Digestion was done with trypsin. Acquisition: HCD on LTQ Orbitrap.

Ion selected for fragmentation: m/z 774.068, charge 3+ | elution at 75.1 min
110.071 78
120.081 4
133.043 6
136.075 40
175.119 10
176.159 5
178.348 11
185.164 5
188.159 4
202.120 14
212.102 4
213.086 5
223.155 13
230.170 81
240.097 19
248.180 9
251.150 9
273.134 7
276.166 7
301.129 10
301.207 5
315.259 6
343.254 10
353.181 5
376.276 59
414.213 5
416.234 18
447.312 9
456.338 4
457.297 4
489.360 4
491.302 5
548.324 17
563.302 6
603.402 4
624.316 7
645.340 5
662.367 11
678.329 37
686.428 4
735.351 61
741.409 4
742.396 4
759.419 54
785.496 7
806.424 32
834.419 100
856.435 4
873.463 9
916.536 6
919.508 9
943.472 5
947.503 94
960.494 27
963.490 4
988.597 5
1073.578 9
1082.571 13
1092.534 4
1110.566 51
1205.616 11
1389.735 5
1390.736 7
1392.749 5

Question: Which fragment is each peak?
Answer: 110.071: immonium H, 120.081: immonium F, 136.075: immonium Y, 212.102: internal-NP, 223.155: internal-HI-CO, 230.170: cleaved tag, 251.150: internal-HI, 273.134: internal-YH-CO, 301.129: internal-YH, 301.207: b1, 376.276: y1, 414.213: internal-LYH, 416.234: b2, 491.302: y2, 548.324: y3, 563.302: b3, 624.316: b9^2, 645.340: y4-NH3, 662.367: y4, 678.329: b4, 735.351: b5, 741.409: y5-H2O, 742.396: y5-NH3, 759.419: y5, 806.424: a6, 834.419: b6, 856.435: y6-NH3, 873.463: y6, 919.508: a7, 943.472: y7-NH3, 947.503: b7, 960.494: y7, 1073.578: y8, 1082.571: a8, 1110.566: b8

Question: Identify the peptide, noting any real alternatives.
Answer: [TMT6plex]-ADFDGVLYHISNPNGDK[TMT6plex] (prob. 99%)

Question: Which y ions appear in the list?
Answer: y1, y2, y3, y4, y5, y6, y7 and y8.

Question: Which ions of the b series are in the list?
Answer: b1, b2, b3, b4, b5, b6, b7, b8 and b9.

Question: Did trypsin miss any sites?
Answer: It has none.

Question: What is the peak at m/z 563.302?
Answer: m/z 563.302 is due to b3, that is, the first 3 residues (ADF), charge 1+.